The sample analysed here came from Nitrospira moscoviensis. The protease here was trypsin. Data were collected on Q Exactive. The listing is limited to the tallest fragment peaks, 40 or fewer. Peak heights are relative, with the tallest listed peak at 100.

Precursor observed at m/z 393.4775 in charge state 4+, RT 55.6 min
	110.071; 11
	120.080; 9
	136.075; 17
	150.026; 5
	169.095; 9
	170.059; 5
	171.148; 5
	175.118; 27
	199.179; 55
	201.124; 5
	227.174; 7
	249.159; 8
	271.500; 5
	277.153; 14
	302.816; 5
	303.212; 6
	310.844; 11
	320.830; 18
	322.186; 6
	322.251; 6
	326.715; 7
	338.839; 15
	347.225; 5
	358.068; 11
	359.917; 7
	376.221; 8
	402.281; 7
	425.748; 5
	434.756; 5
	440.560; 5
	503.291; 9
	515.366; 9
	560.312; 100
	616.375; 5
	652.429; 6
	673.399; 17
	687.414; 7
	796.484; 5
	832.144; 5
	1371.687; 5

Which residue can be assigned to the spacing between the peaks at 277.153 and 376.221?
It works out to 99.068, which fits valine (V) (residue mass 99.068).

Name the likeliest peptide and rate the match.
YLVVEVTDHLVKR (prob. 99%)

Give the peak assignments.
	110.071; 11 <imm(H)>
	120.080; 9 <?>
	136.075; 17 <imm(Y)>
	150.026; 5 <?>
	169.095; 9 <?>
	170.059; 5 <?>
	171.148; 5 <?>
	175.118; 27 <y1>
	199.179; 55 <?>
	201.124; 5 <?>
	227.174; 7 <?>
	249.159; 8 <a2>
	271.500; 5 <?>
	277.153; 14 <b2>
	302.816; 5 <?>
	303.212; 6 <y2>
	310.844; 11 <?>
	320.830; 18 <?>
	322.186; 6 <?>
	322.251; 6 <?>
	326.715; 7 <y5^2>
	338.839; 15 <?>
	347.225; 5 <?>
	358.068; 11 <?>
	359.917; 7 <?>
	376.221; 8 <b3>
	402.281; 7 <y3>
	425.748; 5 <y7-H2O^2>
	434.756; 5 <y7^2>
	440.560; 5 <?>
	503.291; 9 <?>
	515.366; 9 <y4>
	560.312; 100 <?>
	616.375; 5 <?>
	652.429; 6 <y5>
	673.399; 17 <?>
	687.414; 7 <?>
	796.484; 5 <?>
	832.144; 5 <?>
	1371.687; 5 <?>

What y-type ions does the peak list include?
y1, y2, y3, y4, y5 and y7.

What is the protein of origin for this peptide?
Toxin-antitoxin system, toxin component, PIN family (NITMOv2_1542, A0A0K2GBK9), residues 75 to 87.

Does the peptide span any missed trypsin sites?
1, located after K12.